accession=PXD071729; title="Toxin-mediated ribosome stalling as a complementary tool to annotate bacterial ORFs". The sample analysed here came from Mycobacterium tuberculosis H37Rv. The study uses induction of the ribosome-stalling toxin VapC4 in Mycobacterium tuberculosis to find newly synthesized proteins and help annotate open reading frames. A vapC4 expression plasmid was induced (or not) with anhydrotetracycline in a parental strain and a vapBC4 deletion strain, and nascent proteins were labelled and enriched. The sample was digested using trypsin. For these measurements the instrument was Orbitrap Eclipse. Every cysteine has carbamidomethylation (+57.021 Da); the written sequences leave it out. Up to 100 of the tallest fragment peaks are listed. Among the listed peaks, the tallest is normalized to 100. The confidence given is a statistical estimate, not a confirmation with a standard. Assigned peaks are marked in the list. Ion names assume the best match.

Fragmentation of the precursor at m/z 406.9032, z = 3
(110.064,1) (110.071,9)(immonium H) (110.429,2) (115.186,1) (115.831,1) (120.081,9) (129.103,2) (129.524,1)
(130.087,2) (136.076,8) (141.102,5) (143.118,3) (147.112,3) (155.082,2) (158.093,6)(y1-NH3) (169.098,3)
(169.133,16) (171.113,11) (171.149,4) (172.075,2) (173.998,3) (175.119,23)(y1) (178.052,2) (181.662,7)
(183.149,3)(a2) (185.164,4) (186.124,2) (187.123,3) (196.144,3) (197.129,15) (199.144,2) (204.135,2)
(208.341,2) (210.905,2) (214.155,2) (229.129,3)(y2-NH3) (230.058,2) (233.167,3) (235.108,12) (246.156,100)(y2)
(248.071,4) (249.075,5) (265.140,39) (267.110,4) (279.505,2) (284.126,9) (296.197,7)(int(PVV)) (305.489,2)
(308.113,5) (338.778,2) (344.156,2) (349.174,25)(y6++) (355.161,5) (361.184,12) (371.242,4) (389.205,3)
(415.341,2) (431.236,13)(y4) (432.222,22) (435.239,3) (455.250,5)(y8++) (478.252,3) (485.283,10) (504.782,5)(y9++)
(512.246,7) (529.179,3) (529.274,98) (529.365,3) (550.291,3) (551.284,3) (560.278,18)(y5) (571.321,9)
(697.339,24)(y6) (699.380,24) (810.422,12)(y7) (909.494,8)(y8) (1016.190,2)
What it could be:
#1 IPVVIHEANAR (near certain, 99%)
Mods: none
Chemical formula: C54H91N17O15
Monoisotopic mass: 1217.6881 Da
Intensity explained: 37%
Backbone bonds with an ion: 8 of 10
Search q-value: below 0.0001
Precursor neutral mass: 1217.688 Da
Order taken from the database: I1-P2, A8-N9
Apparently also in the isolation window: LGLPADAR (2+), giving b2 171.113, y3 361.184, y4 432.222, y5 529.274, y7 699.380